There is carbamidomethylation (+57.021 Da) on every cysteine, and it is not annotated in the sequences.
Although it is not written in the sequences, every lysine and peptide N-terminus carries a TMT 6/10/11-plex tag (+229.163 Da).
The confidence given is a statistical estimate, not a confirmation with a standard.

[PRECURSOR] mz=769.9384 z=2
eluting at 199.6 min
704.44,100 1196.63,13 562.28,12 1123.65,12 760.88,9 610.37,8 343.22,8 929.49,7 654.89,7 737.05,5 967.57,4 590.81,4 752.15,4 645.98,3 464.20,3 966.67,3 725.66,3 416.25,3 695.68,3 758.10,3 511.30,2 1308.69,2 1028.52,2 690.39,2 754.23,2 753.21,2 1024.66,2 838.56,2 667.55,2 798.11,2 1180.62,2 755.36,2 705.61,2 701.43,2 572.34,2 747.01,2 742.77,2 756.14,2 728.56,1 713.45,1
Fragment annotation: 343.22 (b1), 416.25 (y4), 511.30 (b3), 572.34 (y6), 610.37 (b4), 760.88 (precursor-H2O++), 838.56 (b7), 929.49 (y10), 967.57 (b8), 1024.66 (b9), 1028.52 (y11), 1123.65 (b10), 1180.62 (b11), 1196.63 (y13), 1308.69 (b12)
Proposed sequence: LPAVGGNEGVGQVI
Probability correct: 99%
Modified residues: only the fixed ones; Calculated monoisotopic mass: 1537.8667 Da; Explained intensity: 31%; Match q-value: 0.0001; Protein match: Enoyl-[acyl-carrier-protein] reductase, mitochondrial (Mecr, Q9Z311); Measured neutral mass: 1537.862 Da; Peptide ends: one end was not made by the enzyme; Residues whose order the peaks leave open: P2-A3, G5-N7, V13-I14

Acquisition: The sample is from Rattus norvegicus. Sample conditions: strain: Han Wistar (RjHan:WI); time: 12 weeks on diet; diet: CDAA and CSAA animals mixed in one TMT plex. Protein digestion was performed with trypsin. Data were collected with CID fragmentation on Orbitrap Fusion Lumos. Fragment tolerance: 0.5 m/z.